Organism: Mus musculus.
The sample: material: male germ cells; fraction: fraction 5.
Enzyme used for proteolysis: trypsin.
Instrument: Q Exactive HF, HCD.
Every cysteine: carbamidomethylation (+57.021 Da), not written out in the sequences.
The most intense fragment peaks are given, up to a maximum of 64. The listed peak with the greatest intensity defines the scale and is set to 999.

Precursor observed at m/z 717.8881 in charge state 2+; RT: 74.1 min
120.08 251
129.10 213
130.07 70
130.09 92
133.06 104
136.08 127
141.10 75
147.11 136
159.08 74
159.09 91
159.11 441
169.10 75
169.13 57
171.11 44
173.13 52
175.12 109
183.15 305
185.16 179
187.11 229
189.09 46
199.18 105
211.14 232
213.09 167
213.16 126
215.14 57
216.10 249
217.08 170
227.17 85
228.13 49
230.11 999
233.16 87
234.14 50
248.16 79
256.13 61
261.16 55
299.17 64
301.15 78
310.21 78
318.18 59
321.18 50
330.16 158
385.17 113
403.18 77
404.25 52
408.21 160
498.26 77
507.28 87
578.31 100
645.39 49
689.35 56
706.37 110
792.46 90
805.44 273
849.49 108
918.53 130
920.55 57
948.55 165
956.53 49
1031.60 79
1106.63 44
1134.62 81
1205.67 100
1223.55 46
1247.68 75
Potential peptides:
  VLLSLEHGVWAPN (0.99)
Mods: none | Mass error: -3.5 ppm | Matched intensity: 31% | Bond coverage: 7 of 12 | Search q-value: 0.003 | Protein match: Fatty acid synthase (Fasn, P19096) | Protein positions: 344-356 | Protein's organism: Mus musculus | Specificity: one end was not made by the enzyme | Order taken from the database: V1-L2, L3-H7
Peak annotations: 133.06 y1 | 159.09 immonium W | 185.16 a2 | 213.09 y2-NH3 | 213.16 b2 | 230.11 y2 | 301.15 y3 | 330.16 int(SLE) | 792.46 b7 | 849.49 b8 | 920.55 a9 | 948.55 b9 | 1134.62 b10 | 1205.67 b11